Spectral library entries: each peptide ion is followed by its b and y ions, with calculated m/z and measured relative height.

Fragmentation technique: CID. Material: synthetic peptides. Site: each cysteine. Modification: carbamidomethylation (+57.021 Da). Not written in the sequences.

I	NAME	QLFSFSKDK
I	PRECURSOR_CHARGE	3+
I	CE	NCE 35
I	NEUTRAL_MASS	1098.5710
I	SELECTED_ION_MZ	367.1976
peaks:
* 147.113 -> 20 = y1
* 195.621 -> 1 = y3++
* 239.137 -> 10 = y4++
* 242.150 -> 3 = b2
* 262.140 -> 4 = y2
* 312.671 -> 11 = y5++
* 356.187 -> 100 = y6++
* 389.218 -> 1 = b3
* 390.235 -> 6 = y3
* 419.727 -> 3 = b7++
* 429.721 -> 62 = y7++
* 476.250 -> 10 = b4
* 477.240 -> 61 = b8++
* 477.267 -> 61 = y4
* 486.263 -> 7 = y8++
* 623.319 -> 1 = b5
* 624.335 -> 3 = y5
* 710.351 -> 1 = b6
* 711.367 -> 1 = y6
* 838.446 -> 1 = b7

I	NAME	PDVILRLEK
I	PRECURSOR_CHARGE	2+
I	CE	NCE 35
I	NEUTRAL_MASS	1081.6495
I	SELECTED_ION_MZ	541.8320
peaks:
* 213.087 -> 35 = b2
* 273.174 -> 1 = y4++
* 276.155 -> 3 = y2
* 312.155 -> 33 = b3
* 347.716 -> 3 = b6++
* 386.258 -> 3 = y6++
* 389.239 -> 6 = y3
* 404.258 -> 3 = b7++
* 425.239 -> 11 = b4
* 435.792 -> 100 = y7++
* 468.779 -> 15 = b8++
* 493.306 -> 14 = y8++
* 545.341 -> 1 = y4
* 658.425 -> 49 = y5
* 694.425 -> 11 = b6
* 771.509 -> 52 = y6
* 807.509 -> 16 = b7
* 870.577 -> 44 = y7
* 936.551 -> 53 = b8
* 985.604 -> 12 = y8

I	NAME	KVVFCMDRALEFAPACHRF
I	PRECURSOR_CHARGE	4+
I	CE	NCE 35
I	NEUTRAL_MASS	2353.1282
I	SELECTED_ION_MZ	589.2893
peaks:
* 166.086 -> 1 = y1
* 207.097 -> 1 = y4+++
* 228.171 -> 2 = b2
* 230.127 -> 1 = y3++
* 263.127 -> 1 = y6+++
* 310.142 -> 6 = y4++
* 317.673 -> 1 = b5++
* 322.187 -> 4 = y2
* 327.239 -> 1 = b3
* 335.829 -> 1 = y8+++
* 345.661 -> 3 = y5++
* 346.174 -> 3 = b8+++
* 369.853 -> 1 = b9+++
* 378.843 -> 1 = y9+++
* 383.193 -> 1 = b6++
* 394.187 -> 85 = y6++
* 407.547 -> 2 = b10+++
* 416.538 -> 1 = y10+++
* 429.706 -> 9 = y7++
* 440.217 -> 1 = y11+++
* 440.706 -> 1 = b7++
* 459.246 -> 13 = y3
* 474.307 -> 3 = b4
* 492.251 -> 9 = y12+++
* 499.584 -> 1 = b12+++
* 503.240 -> 8 = y8++
* 518.757 -> 2 = b8++
* 523.263 -> 3 = b13+++
* 530.593 -> 2 = y13+++
* 554.276 -> 3 = b9++
* 567.761 -> 4 = y9++
* 610.818 -> 3 = b10++
* 619.277 -> 30 = y4
* 624.303 -> 2 = y10++
* 627.617 -> 4 = y15+++
* 632.637 -> 1 = b16+++
* 634.338 -> 2 = b5
* 659.822 -> 1 = y11++
* 675.339 -> 53 = b11++
* 676.639 -> 18 = y16+++
* 678.323 -> 3 = b17+++
* 690.314 -> 21 = y5
* 709.662 -> 60 = y17+++
* 730.357 -> 3 = b18+++
* 737.872 -> 3 = y12++
* 742.685 -> 1 = y18+++
* 748.873 -> 39 = b12++
* 765.379 -> 2 = b6
* 784.392 -> 100 = b13++
* 787.367 -> 82 = y6
* 795.386 -> 2 = y13++
* 832.918 -> 1 = b14++
* 858.404 -> 4 = y7
* 860.906 -> 3 = y14++
* 868.437 -> 8 = b15++
* 880.406 -> 3 = b7
* 940.921 -> 6 = y15++
* 948.452 -> 2 = b16++
* 1005.472 -> 2 = y8
* 1014.456 -> 7 = y16++
* 1016.981 -> 1 = b17++
* 1036.507 -> 1 = b8
* 1063.990 -> 1 = y17++
* 1107.544 -> 1 = b9
* 1113.524 -> 1 = y18++
* 1134.515 -> 1 = y9
* 1220.628 -> 1 = b10
* 1247.599 -> 1 = y10
* 1349.670 -> 1 = b11
* 1496.739 -> 1 = b12
* 1567.776 -> 1 = b13

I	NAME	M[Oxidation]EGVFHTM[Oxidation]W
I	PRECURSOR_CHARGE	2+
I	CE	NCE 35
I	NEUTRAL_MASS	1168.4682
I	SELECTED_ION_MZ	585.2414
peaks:
* 205.097 -> 39 = y1
* 277.085 -> 23 = b2
* 334.107 -> 20 = b3
* 352.133 -> 10 = y2
* 359.155 -> 2 = b6++
* 369.157 -> 9 = y5++
* 409.679 -> 5 = b7++
* 418.692 -> 4 = y6++
* 433.175 -> 39 = b4
* 447.202 -> 1 = y7++
* 453.180 -> 17 = y3
* 483.196 -> 100 = b8++
* 580.244 -> 1 = b5
* 590.239 -> 9 = y4
* 717.302 -> 15 = b6
* 737.308 -> 71 = y5
* 818.350 -> 14 = b7
* 836.376 -> 17 = y6
* 893.397 -> 62 = y7
* 965.386 -> 74 = b8
* 1022.440 -> 5 = y8

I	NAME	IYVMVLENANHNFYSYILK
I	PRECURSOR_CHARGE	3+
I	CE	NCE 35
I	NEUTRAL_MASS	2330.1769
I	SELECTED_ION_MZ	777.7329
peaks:
* 260.197 -> 1 = y2
* 277.155 -> 21 = b2
* 312.192 -> 1 = y5++
* 373.281 -> 1 = y3
* 376.223 -> 14 = b3
* 467.258 -> 1 = y7++
* 507.264 -> 6 = b4
* 524.279 -> 1 = y8++
* 536.344 -> 1 = y4
* 592.809 -> 2 = y9++
* 606.332 -> 12 = b5
* 623.376 -> 4 = y5
* 642.824 -> 2 = b11++
* 649.830 -> 8 = y10++
* 699.845 -> 6 = b12++
* 719.416 -> 11 = b6
* 742.370 -> 20 = y12++
* 786.440 -> 8 = y6
* 806.891 -> 35 = y13++
* 848.459 -> 4 = b7
* 854.911 -> 6 = b14++
* 863.433 -> 66 = y14++
* 912.968 -> 54 = y15++
* 933.508 -> 3 = y7
* 962.502 -> 3 = b8
* 978.488 -> 100 = y16++
* 979.959 -> 48 = b16++
* 1033.539 -> 2 = b9
* 1036.501 -> 1 = b17++
* 1047.551 -> 2 = y8
* 1093.043 -> 2 = b18++
* 1109.554 -> 18 = y18++
* 1147.582 -> 1 = b10
* 1184.610 -> 1 = y9
* 1284.641 -> 1 = b11
* 1298.653 -> 1 = y10
* 1398.683 -> 1 = b12
* 1483.733 -> 1 = y12
* 1545.752 -> 1 = b13
* 1958.911 -> 1 = b16

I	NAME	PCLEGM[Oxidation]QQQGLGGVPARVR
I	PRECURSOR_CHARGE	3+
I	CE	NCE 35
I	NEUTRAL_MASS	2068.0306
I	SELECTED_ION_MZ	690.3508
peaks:
* 215.648 -> 1 = y3++
* 251.166 -> 1 = y4++
* 258.091 -> 13 = b2
* 274.187 -> 1 = y2
* 299.693 -> 2 = y5++
* 349.227 -> 1 = y6++
* 371.175 -> 6 = b3
* 377.738 -> 1 = y7++
* 406.248 -> 3 = y8++
* 430.288 -> 1 = y3
* 462.791 -> 1 = y9++
* 491.301 -> 3 = y10++
* 500.217 -> 8 = b4
* 501.326 -> 2 = y4
* 555.331 -> 3 = y11++
* 557.239 -> 1 = b5
* 598.378 -> 5 = y5
* 619.360 -> 4 = y12++
* 683.389 -> 5 = y13++
* 697.447 -> 1 = y6
* 704.274 -> 1 = b6
* 754.468 -> 5 = y7
* 756.907 -> 5 = y14++
* 785.418 -> 42 = y15++
* 811.490 -> 2 = y8
* 832.333 -> 1 = b7
* 849.939 -> 51 = y16++
* 898.433 -> 3 = b17++
* 906.481 -> 100 = y17++
* 924.574 -> 1 = y9
* 947.967 -> 2 = b18++
* 960.391 -> 1 = b8
* 981.595 -> 1 = y10
* 1088.450 -> 1 = b9
* 1109.654 -> 1 = y11
* 1145.471 -> 1 = b10
* 1258.555 -> 1 = b11
* 1315.577 -> 1 = b12
* 1372.598 -> 1 = b13
* 1471.667 -> 1 = b14

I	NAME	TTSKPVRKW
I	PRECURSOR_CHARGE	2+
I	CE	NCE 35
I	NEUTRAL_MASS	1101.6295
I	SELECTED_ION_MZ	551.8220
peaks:
* 203.103 -> 3 = b2
* 205.097 -> 1 = y1
* 258.145 -> 1 = b5++
* 290.135 -> 1 = b3
* 333.192 -> 2 = y2
* 343.211 -> 2 = y5++
* 385.730 -> 2 = b7++
* 407.258 -> 8 = y6++
* 449.777 -> 51 = b8++
* 450.774 -> 30 = y7++
* 489.293 -> 3 = y3
* 501.298 -> 7 = y8++
* 588.362 -> 3 = y4
* 614.351 -> 1 = b6
* 685.414 -> 100 = y5
* 770.452 -> 4 = b7
* 813.509 -> 6 = y6
* 898.547 -> 1 = b8
* 900.541 -> 14 = y7

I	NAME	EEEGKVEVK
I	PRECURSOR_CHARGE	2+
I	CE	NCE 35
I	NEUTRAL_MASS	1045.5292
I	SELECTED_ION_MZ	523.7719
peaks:
* 246.181 -> 100 = y2
* 259.092 -> 43 = b2
* 287.129 -> 5 = b5++
* 301.697 -> 9 = y5++
* 330.208 -> 19 = y6++
* 375.224 -> 7 = y3
* 388.135 -> 65 = b3
* 450.719 -> 29 = b8++
* 459.251 -> 25 = y8++
* 474.292 -> 28 = y4
* 573.251 -> 4 = b5
* 602.387 -> 12 = y5
* 659.409 -> 44 = y6
* 672.320 -> 21 = b6
* 788.451 -> 46 = y7
* 801.362 -> 93 = b7
* 900.431 -> 18 = b8

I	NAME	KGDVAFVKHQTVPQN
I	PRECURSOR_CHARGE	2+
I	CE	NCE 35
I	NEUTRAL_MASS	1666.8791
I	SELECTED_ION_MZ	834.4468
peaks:
* 261.119 -> 1 = y2
* 301.151 -> 2 = b3
* 358.172 -> 50 = y3
* 359.200 -> 8 = b7++
* 400.219 -> 1 = b4
* 457.241 -> 3 = y4
* 471.256 -> 2 = b5
* 491.777 -> 1 = b9++
* 558.288 -> 1 = y5
* 599.322 -> 1 = y10++
* 606.330 -> 1 = b11++
* 618.325 -> 5 = b6
* 634.841 -> 1 = y11++
* 655.864 -> 10 = b12++
* 684.375 -> 6 = y12++
* 686.347 -> 3 = y6
* 704.391 -> 5 = b13++
* 717.393 -> 14 = b7
* 741.889 -> 3 = y13++
* 768.420 -> 27 = b14++
* 770.399 -> 9 = y14++
* 823.406 -> 3 = y7
* 845.488 -> 6 = b8
* 951.501 -> 9 = y8
* 982.547 -> 2 = b9
* 1050.569 -> 3 = y9
* 1110.605 -> 4 = b10
* 1197.637 -> 4 = y10
* 1211.653 -> 5 = b11
* 1268.675 -> 4 = y11
* 1310.722 -> 100 = b12
* 1367.743 -> 3 = y12
* 1407.774 -> 1 = b13
* 1535.833 -> 1 = b14

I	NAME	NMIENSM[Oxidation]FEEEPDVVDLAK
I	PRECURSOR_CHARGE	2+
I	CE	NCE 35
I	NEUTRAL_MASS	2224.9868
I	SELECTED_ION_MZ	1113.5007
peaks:
* 331.234 -> 3 = y3
* 359.175 -> 5 = b3
* 446.261 -> 15 = y4
* 488.217 -> 6 = b4
* 493.264 -> 1 = y9++
* 545.329 -> 14 = y5
* 557.785 -> 2 = y10++
* 602.260 -> 3 = b5
* 622.306 -> 1 = y11++
* 644.398 -> 8 = y6
* 689.292 -> 4 = b6
* 759.425 -> 2 = y7
* 769.358 -> 2 = y13++
* 812.874 -> 1 = y14++
* 836.328 -> 4 = b7
* 856.477 -> 100 = y8
* 869.896 -> 2 = y15++
* 934.417 -> 7 = y16++
* 983.396 -> 7 = b8
* 985.520 -> 61 = y9
* 1056.479 -> 1 = y18++
* 1114.563 -> 1 = y10
* 1241.481 -> 12 = b10
* 1243.605 -> 27 = y11
* 1370.524 -> 31 = b11
* 1390.674 -> 18 = y12
* 1467.577 -> 1 = b12
* 1537.709 -> 9 = y13
* 1582.604 -> 1 = b13
* 1624.741 -> 8 = y14
* 1681.672 -> 5 = b14
* 1738.784 -> 8 = y15
* 1780.740 -> 7 = b15
* 1867.827 -> 6 = y16
* 1895.767 -> 2 = b16
* 1980.911 -> 1 = y17

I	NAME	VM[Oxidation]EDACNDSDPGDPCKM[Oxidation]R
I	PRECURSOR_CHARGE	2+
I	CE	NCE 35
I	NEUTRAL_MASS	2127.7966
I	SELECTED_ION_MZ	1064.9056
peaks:
* 322.154 -> 1 = y2
* 376.154 -> 1 = b3
* 450.249 -> 1 = y3
* 491.181 -> 2 = b4
* 546.234 -> 1 = y9++
* 562.218 -> 1 = b5
* 589.750 -> 1 = y10++
* 610.280 -> 1 = y4
* 647.264 -> 1 = y11++
* 707.333 -> 53 = y5
* 722.248 -> 4 = b6
* 784.300 -> 1 = y13++
* 819.819 -> 13 = y14++
* 822.360 -> 1 = y6
* 836.291 -> 3 = b7
* 877.332 -> 2 = y15++
* 879.381 -> 1 = y7
* 904.332 -> 1 = b16++
* 941.854 -> 2 = y16++
* 951.318 -> 10 = b8
* 976.434 -> 100 = y8
* 1038.350 -> 4 = b9
* 1091.461 -> 2 = y9
* 1153.377 -> 60 = b10
* 1178.493 -> 13 = y10
* 1293.520 -> 2 = y11
* 1307.451 -> 1 = b12
* 1407.563 -> 1 = y12
* 1422.478 -> 34 = b13
* 1638.630 -> 2 = y14
* 1807.657 -> 1 = b16
* 1882.700 -> 1 = y16
* 1954.692 -> 1 = b17

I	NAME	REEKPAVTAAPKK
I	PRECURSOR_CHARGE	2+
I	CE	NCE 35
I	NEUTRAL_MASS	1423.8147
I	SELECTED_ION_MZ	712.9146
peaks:
* 275.208 -> 1 = y2
* 372.261 -> 12 = y3
* 415.194 -> 7 = b3
* 443.298 -> 3 = y4
* 491.769 -> 2 = b9++
* 514.335 -> 3 = y5
* 527.288 -> 2 = b10++
* 543.289 -> 4 = b4
* 615.382 -> 6 = y6
* 634.864 -> 15 = y12++
* 639.862 -> 30 = b12++
* 810.447 -> 11 = b7
* 882.541 -> 3 = y9
* 911.495 -> 2 = b8
* 982.532 -> 13 = b9
* 1010.636 -> 10 = y10
* 1053.569 -> 100 = b10
* 1139.678 -> 3 = y11
* 1268.721 -> 2 = y12
* 1278.716 -> 1 = b12

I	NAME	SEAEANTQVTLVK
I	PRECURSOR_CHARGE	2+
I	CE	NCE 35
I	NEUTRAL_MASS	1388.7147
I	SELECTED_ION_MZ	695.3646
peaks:
* 217.082 -> 15 = b2
* 246.181 -> 14 = y2
* 288.119 -> 20 = b3
* 344.224 -> 1 = y6++
* 359.265 -> 22 = y3
* 417.162 -> 31 = b4
* 460.313 -> 77 = y4
* 487.287 -> 5 = y9++
* 488.199 -> 27 = b5
* 551.809 -> 4 = y10++
* 559.381 -> 30 = y5
* 587.327 -> 95 = y11++
* 602.242 -> 12 = b6
* 651.849 -> 5 = y12++
* 687.440 -> 66 = y6
* 703.289 -> 4 = b7
* 788.488 -> 45 = y7
* 831.348 -> 9 = b8
* 902.531 -> 98 = y8
* 930.416 -> 27 = b9
* 973.568 -> 100 = y9
* 1031.464 -> 16 = b10
* 1102.610 -> 37 = y10
* 1144.548 -> 16 = b11
* 1173.647 -> 32 = y11
* 1243.616 -> 40 = b12
* 1302.690 -> 1 = y12